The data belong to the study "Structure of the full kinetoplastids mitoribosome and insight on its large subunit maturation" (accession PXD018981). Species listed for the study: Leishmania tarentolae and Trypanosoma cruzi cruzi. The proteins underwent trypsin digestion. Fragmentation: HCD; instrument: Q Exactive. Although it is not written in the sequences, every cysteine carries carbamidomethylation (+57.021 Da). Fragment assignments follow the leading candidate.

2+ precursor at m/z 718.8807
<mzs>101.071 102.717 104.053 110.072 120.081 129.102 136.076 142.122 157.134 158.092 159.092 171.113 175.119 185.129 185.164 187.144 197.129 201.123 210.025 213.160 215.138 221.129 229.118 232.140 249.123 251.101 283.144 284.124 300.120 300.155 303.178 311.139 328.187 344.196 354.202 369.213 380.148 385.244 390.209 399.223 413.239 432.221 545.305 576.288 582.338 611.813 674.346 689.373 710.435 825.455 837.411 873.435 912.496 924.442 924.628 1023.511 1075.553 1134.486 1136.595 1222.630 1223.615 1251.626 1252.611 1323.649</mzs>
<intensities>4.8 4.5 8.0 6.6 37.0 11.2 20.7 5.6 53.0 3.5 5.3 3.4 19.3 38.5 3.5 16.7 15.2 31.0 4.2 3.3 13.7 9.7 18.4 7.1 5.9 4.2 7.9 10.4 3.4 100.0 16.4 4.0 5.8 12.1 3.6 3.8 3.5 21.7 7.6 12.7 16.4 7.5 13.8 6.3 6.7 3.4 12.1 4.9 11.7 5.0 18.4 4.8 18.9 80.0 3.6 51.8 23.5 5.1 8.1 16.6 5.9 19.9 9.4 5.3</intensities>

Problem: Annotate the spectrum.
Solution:
175.119 → y1 +R
582.338 → y4 +FLF
710.435 → y5 +K
825.455 → y6 +D
413.239 → y6^2
912.496 → y7 +S
1075.553 → y8 +Y
1222.630 → y9 +F
611.813 → y9^2
1323.649 → y10 +T
215.138 → b2 +IT
158.092 → y1-17
197.129 → b2-18
344.196 → b3-18
837.411 → b7-18
187.144 → a2
120.081 → Imm-F
136.076 → Imm-Y

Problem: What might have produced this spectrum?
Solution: ITFYSDKFLFR (0.99)
Another precursor seems to contribute: ALDIVSYELEAGR/2 at m/z 718.38, with b2 185.129, y2 232.140, b3 300.155, y3 303.178, y4 432.221, y5 545.305, y6 674.346, y8 924.442, y9 1023.511, y10 1136.595, y11 1251.626